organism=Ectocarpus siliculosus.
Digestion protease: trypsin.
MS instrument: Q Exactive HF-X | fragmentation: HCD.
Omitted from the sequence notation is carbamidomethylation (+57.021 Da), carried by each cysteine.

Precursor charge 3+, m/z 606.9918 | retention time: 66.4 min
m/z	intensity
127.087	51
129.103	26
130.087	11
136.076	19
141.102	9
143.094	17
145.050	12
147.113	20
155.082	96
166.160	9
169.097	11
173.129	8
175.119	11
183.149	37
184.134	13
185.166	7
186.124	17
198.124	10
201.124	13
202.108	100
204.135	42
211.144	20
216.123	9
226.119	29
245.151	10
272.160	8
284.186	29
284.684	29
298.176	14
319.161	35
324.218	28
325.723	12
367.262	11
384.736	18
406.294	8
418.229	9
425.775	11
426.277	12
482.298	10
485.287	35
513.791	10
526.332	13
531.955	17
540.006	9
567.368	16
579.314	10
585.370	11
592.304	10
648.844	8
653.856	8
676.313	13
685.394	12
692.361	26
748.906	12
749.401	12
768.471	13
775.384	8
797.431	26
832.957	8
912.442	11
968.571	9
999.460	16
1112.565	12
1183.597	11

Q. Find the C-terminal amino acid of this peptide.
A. K, that is, lysine.

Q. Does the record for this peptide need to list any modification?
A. No, nothing to report.

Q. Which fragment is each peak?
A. y1 at 147.113; y2 at 204.135; y3 at 319.161; y4 at 418.229; y6 at 676.313; y7 at 775.384; y8 at 912.442; y10 at 1112.565; y11 at 1183.597; y11^2+ at 592.304; y12^2+ at 648.844; y13^2+ at 692.361; y14^2+ at 748.906; y15^2+ at 797.431; y15^3+ at 531.955; b2 at 155.082; b3 at 226.119; y1-H2O at 129.103; y1-NH3 at 130.087; y2-H2O at 186.124; b11-H2O^2+ at 513.791; a2 at 127.087; a3 at 198.124; int(PA-CO) at 141.102; int(PA) at 169.097; int(LS-CO) at 173.129; int(PL-CO) at 183.149; int(LS) at 201.124; int(PL) at 211.144; int(SLA) at 272.160; int(PLS) at 298.176; int(PLSLA) at 482.298; y14^2+ M+1 at 749.401

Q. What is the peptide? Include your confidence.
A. GPAPLSLALSHVEEVDGK [99%]